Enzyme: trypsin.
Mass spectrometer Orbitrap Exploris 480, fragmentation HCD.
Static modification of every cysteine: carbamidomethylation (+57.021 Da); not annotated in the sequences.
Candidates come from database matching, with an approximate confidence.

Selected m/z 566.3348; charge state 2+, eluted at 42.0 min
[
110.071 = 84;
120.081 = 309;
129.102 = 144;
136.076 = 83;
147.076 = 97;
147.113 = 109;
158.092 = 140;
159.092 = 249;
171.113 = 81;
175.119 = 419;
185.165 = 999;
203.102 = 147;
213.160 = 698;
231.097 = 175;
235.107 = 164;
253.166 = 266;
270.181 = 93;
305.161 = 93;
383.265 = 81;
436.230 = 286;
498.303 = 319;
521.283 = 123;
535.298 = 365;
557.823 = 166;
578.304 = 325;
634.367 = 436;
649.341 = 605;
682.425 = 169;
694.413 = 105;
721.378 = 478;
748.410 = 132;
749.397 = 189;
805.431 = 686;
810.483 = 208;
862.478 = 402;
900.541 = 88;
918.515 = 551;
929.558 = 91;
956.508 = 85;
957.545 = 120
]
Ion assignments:
y1 +R 175.119
y4 +AQF 521.283
y5 +L 634.367
y6 +D 749.397
y7 +L 862.478
b4 498.303
b6 +LA 682.425
b7 +Q 810.483
b8 +F 957.545
y1-NH3 158.092
y2-NH3 305.161
b2-NH3 253.166
a8 929.558
prec-NH3++ 557.823
imm. F 120.081
Potential peptides:
#1 LRLDLAQFR (prob. 99%)
Elemental formula: C51H86N16O13
Calculated monoisotopic mass: 1130.6560 Da
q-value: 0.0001
Organism: Streptomyces albidoflavus
Precursor neutral mass: 1130.655 Da